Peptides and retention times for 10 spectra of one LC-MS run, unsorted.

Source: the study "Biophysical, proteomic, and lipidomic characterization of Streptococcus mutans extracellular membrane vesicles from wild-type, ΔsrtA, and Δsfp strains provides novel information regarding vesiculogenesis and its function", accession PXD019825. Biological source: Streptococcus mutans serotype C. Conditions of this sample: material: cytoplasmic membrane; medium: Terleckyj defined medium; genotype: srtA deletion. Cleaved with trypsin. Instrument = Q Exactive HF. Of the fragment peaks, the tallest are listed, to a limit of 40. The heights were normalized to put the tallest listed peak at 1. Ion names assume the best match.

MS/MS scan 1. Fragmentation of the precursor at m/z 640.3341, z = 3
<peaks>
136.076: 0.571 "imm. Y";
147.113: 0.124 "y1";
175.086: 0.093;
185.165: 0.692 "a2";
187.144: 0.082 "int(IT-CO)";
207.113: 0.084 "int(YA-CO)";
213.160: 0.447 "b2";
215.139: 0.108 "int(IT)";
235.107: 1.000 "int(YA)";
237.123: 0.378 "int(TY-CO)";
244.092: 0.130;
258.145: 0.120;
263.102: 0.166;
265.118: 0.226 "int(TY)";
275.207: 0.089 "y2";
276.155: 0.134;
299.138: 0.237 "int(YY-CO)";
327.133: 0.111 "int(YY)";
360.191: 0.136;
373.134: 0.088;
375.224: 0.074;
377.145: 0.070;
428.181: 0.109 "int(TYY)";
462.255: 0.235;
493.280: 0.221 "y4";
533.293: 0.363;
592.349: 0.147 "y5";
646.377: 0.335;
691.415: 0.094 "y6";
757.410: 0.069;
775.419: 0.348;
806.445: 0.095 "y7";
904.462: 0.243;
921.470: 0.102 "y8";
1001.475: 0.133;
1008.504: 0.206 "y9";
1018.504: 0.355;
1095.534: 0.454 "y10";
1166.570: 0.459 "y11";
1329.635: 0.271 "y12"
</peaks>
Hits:
1) VLITYYASSDDVVSMKK 99%
Likely also present: DFNEEIASVEK, 2+, precursor 640.80. Ions: b2 263.102; y2 276.155; y3 375.224; b3 377.145; y4 462.255; y5 533.293; y6 646.377; y7 775.419; y8 904.462; y9 1018.504
Retention time: 64.9 min

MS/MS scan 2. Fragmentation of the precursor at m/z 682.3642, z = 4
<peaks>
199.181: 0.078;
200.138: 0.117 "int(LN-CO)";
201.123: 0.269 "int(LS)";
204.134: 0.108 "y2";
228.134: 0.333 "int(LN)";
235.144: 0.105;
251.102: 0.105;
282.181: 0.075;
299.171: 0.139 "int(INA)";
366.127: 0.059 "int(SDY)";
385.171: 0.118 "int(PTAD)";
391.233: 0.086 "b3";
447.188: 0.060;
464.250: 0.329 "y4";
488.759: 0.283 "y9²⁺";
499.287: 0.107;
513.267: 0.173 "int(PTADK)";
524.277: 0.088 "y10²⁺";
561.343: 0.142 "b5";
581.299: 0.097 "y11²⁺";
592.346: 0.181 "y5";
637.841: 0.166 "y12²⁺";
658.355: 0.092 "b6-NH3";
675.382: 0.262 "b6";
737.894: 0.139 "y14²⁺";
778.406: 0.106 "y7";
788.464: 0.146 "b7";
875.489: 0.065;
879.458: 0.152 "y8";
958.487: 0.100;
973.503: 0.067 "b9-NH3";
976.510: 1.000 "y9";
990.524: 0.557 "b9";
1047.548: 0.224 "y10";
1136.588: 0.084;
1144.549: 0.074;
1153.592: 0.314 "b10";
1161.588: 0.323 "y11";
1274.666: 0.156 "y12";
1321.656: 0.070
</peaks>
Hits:
1) KYVGLNLSDYVSIINAPTADKPYGK 99%
Retention time: 92.1 min

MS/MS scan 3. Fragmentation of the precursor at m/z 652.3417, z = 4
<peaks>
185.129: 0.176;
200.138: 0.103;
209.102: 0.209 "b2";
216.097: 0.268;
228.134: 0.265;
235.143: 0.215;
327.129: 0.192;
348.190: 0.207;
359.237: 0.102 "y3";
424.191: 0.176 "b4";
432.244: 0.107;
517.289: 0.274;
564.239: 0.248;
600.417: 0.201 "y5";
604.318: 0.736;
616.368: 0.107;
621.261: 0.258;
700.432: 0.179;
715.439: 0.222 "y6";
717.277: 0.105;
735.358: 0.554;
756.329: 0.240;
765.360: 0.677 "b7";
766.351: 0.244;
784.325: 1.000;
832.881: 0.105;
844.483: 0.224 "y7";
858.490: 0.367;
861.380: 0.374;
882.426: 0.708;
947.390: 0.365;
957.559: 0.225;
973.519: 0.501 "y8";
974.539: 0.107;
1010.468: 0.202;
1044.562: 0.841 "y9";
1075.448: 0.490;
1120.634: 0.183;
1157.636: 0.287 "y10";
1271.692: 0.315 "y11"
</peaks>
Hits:
1) AHSQINNIESQLNLAEEDIKAIR 99%
Retention time: 89.7 min

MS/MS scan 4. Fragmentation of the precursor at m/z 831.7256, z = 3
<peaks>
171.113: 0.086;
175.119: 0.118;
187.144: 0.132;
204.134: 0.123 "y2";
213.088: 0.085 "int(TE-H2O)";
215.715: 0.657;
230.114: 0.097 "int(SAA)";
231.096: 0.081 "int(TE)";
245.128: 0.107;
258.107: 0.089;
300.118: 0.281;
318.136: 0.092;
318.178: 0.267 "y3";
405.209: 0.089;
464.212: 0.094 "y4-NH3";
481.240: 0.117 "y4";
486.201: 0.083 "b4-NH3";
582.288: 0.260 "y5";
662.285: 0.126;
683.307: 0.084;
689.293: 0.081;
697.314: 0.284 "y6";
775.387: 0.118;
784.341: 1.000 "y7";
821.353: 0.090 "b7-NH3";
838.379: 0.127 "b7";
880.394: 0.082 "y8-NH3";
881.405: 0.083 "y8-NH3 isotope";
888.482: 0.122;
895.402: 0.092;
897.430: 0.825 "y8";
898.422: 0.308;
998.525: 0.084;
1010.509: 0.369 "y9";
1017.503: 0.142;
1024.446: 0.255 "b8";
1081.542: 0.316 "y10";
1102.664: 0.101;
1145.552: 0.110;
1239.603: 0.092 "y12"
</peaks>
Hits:
1) LNQM[+15.9949]STFWTESAAILSDTYNGK 99%
Retention time: 113.5 min

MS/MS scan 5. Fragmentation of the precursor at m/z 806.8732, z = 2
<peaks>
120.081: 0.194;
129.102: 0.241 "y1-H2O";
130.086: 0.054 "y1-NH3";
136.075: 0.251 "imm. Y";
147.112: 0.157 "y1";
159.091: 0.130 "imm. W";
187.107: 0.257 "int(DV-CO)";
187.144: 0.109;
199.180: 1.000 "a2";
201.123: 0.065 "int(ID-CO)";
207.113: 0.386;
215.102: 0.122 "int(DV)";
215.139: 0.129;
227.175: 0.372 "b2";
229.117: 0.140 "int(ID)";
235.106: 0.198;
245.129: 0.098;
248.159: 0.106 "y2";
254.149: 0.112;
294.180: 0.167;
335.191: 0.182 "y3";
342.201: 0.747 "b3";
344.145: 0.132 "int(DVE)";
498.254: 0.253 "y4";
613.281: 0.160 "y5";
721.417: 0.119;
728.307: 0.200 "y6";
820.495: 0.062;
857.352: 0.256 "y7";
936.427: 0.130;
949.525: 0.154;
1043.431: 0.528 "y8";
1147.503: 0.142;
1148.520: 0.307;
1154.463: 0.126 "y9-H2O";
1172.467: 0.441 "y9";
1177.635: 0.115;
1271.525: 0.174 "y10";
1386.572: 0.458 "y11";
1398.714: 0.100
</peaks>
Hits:
1) LIDVEWEDDYSTK 99%
Retention time: 77.3 min

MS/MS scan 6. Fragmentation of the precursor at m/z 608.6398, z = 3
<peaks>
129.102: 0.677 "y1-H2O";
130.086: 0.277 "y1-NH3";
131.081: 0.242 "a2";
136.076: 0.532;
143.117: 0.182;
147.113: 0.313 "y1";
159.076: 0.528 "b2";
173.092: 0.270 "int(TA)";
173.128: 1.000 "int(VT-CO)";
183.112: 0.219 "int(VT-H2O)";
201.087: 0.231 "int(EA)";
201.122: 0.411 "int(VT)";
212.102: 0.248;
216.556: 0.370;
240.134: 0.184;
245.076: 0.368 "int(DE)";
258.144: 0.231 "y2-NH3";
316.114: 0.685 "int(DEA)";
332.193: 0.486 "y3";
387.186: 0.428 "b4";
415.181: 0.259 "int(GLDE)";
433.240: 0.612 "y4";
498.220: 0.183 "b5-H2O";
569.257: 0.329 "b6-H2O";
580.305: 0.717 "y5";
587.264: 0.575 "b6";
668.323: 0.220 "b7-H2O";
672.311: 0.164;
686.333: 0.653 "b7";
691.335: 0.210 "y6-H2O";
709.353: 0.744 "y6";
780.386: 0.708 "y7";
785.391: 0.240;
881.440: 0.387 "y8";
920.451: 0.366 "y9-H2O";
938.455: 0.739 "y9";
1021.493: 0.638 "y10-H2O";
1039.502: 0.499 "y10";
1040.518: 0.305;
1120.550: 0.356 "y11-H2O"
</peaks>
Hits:
1) TGLDEAVVTGTAEFTGQK 99%
Retention time: 80.8 min

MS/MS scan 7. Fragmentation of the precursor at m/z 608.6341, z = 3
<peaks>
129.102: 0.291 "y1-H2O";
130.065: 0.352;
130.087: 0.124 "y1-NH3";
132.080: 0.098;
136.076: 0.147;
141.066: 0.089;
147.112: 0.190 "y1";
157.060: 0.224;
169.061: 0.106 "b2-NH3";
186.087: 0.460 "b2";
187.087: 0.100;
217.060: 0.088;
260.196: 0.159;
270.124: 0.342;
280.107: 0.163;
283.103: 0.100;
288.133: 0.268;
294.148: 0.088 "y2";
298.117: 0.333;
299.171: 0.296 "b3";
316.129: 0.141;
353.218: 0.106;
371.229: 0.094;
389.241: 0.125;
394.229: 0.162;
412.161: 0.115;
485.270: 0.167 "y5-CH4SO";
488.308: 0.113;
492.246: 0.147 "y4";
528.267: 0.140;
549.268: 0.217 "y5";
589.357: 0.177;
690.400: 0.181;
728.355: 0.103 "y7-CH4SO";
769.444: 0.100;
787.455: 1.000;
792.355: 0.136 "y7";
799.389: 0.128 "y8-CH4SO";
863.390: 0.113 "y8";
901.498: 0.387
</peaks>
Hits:
1) ANLVVSETFANEGPTM[+15.9949]K 99%
Retention time: 59.4 min

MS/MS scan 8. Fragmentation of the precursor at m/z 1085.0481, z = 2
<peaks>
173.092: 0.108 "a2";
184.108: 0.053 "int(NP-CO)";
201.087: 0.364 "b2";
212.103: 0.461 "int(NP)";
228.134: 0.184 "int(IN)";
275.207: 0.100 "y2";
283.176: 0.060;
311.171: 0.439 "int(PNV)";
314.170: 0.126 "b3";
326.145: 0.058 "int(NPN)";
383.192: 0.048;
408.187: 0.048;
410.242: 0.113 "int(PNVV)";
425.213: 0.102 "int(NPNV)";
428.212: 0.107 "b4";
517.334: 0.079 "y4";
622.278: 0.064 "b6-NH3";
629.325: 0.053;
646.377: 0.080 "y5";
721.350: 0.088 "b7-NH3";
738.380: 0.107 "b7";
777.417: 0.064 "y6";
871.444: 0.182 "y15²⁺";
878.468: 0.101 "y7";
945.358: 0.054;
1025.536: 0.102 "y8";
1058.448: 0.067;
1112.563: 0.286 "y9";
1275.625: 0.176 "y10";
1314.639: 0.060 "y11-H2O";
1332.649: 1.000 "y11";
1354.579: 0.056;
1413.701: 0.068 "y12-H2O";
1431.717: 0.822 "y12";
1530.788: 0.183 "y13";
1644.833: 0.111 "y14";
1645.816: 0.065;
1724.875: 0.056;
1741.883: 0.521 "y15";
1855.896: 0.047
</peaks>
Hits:
1) AEINPNVVGYSFTMEEIKK 99%
Retention time: 80.1 min

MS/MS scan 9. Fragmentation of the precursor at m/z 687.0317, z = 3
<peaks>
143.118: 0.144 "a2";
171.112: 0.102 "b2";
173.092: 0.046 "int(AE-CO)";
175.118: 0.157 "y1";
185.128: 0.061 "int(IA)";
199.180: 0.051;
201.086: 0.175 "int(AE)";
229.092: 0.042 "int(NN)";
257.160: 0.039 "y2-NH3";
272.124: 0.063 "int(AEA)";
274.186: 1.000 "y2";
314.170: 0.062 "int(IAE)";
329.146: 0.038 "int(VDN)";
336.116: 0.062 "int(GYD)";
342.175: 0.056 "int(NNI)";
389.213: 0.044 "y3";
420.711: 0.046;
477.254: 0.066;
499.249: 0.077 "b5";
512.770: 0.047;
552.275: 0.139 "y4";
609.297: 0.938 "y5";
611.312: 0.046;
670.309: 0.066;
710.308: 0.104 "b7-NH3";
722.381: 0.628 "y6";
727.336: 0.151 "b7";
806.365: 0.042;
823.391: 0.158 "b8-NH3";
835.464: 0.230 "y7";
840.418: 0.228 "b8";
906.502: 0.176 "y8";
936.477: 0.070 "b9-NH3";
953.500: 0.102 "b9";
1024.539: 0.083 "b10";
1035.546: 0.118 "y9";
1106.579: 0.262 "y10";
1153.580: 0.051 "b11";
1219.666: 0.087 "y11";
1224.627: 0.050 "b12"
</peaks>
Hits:
1) AVDNVNNIIAEALIGYDVR 99%
Retention time: 126.1 min

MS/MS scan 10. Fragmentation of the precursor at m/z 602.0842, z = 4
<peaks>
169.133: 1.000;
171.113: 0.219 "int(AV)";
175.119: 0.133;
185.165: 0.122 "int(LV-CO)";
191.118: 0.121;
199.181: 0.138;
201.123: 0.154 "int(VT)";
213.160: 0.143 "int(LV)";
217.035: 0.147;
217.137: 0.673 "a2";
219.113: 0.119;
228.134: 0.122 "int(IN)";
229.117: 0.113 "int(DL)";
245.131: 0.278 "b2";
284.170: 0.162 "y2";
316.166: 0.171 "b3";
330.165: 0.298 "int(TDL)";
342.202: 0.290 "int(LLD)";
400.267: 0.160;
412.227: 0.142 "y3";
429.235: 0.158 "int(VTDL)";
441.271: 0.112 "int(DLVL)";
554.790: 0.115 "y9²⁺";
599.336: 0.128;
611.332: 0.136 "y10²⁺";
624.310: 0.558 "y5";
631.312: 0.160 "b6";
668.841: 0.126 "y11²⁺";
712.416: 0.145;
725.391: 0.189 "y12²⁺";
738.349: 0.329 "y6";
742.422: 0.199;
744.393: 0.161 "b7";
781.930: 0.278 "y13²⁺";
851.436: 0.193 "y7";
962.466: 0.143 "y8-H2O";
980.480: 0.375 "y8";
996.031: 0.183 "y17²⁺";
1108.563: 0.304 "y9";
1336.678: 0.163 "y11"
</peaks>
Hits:
1) LMAVTDLVLLDIKEINPDQHK 99%
Retention time: 108.2 min